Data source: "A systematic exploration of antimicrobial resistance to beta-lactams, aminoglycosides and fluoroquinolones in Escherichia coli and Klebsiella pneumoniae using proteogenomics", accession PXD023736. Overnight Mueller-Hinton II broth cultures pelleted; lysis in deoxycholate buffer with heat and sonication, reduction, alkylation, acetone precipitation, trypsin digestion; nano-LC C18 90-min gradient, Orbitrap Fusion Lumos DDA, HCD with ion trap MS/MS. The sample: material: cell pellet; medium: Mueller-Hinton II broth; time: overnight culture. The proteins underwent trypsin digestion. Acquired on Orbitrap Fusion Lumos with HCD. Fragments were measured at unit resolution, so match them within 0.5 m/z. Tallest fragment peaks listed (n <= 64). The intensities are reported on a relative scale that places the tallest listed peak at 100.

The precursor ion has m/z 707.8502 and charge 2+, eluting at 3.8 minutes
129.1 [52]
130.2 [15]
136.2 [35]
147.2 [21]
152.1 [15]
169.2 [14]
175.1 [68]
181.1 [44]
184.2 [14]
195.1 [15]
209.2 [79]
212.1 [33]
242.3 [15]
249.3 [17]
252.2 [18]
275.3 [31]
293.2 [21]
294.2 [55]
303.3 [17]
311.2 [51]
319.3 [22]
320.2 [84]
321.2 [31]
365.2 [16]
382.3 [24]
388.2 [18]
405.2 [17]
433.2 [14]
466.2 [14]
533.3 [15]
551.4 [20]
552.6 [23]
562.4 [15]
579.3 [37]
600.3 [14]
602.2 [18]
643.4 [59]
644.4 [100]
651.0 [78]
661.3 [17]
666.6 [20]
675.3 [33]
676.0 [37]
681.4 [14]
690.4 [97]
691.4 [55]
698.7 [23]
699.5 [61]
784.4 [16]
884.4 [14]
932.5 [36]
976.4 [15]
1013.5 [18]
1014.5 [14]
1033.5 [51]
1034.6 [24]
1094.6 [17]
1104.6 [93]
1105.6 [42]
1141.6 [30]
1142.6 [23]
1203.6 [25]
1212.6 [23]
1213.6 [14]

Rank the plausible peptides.
NPVATGERGPDSSK (confidence 99%)

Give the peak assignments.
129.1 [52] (y1-H2O)
130.2 [15] (?)
136.2 [35] (?)
147.2 [21] (y1)
152.1 [15] (?)
169.2 [14] (?)
175.1 [68] (?)
181.1 [44] (?)
184.2 [14] (a2)
195.1 [15] (b2-NH3)
209.2 [79] (?)
212.1 [33] (b2)
242.3 [15] (?)
249.3 [17] (?)
252.2 [18] (?)
275.3 [31] (?)
293.2 [21] (b3-H2O)
294.2 [55] (b3-NH3)
303.3 [17] (y3-H2O)
311.2 [51] (b3)
319.3 [22] (?)
320.2 [84] (?)
321.2 [31] (y3)
365.2 [16] (b4-NH3)
382.3 [24] (b4)
388.2 [18] (?)
405.2 [17] (?)
433.2 [14] (?)
466.2 [14] (b5-NH3)
533.3 [15] (y5)
551.4 [20] (?)
552.6 [23] (?)
562.4 [15] (?)
579.3 [37] (?)
600.3 [14] (?)
602.2 [18] (?)
643.4 [59] (?)
644.4 [100] (?)
651.0 [78] (y13++)
661.3 [17] (?)
666.6 [20] (?)
675.3 [33] (?)
676.0 [37] (?)
681.4 [14] (?)
690.4 [97] (?)
691.4 [55] (?)
698.7 [23] (precursor-H2O++)
699.5 [61] (?)
784.4 [16] (?)
884.4 [14] (?)
932.5 [36] (y9)
976.4 [15] (?)
1013.5 [18] (?)
1014.5 [14] (?)
1033.5 [51] (y10)
1034.6 [24] (y10 isotope)
1094.6 [17] (b11)
1104.6 [93] (y11)
1105.6 [42] (y11 isotope)
1141.6 [30] (?)
1142.6 [23] (?)
1203.6 [25] (y12)
1212.6 [23] (?)
1213.6 [14] (?)

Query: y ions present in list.
y1, y3, y5, y9, y10, y11, y12 and y13.

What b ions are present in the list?
b2, b3, b4 and b11.

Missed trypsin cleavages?
Missed after R8; count 1.